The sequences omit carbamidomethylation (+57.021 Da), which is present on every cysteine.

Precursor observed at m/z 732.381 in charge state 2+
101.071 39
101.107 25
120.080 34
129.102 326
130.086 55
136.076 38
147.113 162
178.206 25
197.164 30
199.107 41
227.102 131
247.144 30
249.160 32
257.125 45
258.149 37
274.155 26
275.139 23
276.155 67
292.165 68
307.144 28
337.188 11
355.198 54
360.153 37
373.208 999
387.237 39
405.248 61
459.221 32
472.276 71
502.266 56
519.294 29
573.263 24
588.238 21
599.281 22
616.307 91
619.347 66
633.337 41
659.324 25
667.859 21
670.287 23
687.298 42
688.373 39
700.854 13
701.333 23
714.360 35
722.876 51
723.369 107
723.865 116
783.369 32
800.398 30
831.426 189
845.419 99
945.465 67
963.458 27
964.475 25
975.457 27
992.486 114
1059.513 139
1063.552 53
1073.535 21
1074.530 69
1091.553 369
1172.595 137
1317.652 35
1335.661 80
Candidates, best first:
1. KYINNPDFVPEK: 99%
Chemical formula: C68H102N16O20; Theoretical neutral mass: 1462.7456 Da; Intensity explained: 87%; Bonds covered: 10 of 11; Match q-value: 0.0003; Neutral mass: 1462.747 Da; Termini: one end was not made by the enzyme; Stretches of unproven order: P6-D7
Assignments:
a1+: 101.107
Imm-F: 120.080
y1-H2O+: 129.102
y1-NH3+: 130.086
Imm-Y: 136.076
y1+: 147.113
internal PE-CO: 199.107
internal PE: 227.102
internal FV: 247.144
y2-H2O+: 258.149
b2-H2O+: 274.155
b2-NH3+: 275.139
y2+: 276.155
b2+: 292.165
y3-H2O+: 355.198
internal PDF: 360.153
y3+: 373.208
b3-H2O+: 387.237
b3+: 405.248
internal PDFV: 459.221
y4+: 472.276
b4-NH3+: 502.266
b4+: 519.294
b5-NH3+: 616.307
y5+: 619.347
b5+: 633.337
b11++: 659.324
precursor-H2O++: 723.369
precursor-NH3++: 723.865
y7+: 831.426
b7+: 845.419
y8+: 945.465
b8-NH3+: 975.457
b8+: 992.486
y9+: 1059.513
a9+: 1063.552
b9-H2O+: 1073.535
b9-NH3+: 1074.530
b9+: 1091.553
y10+: 1172.595
b11+: 1317.652
y11+: 1335.661

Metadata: Recorded for this sample: run type: standard; material: synthetic tryptic peptide pool. Spectra from Orbitrap Fusion ETD, fragmentation method HCD. No biological sample was used; the peptides were synthesised.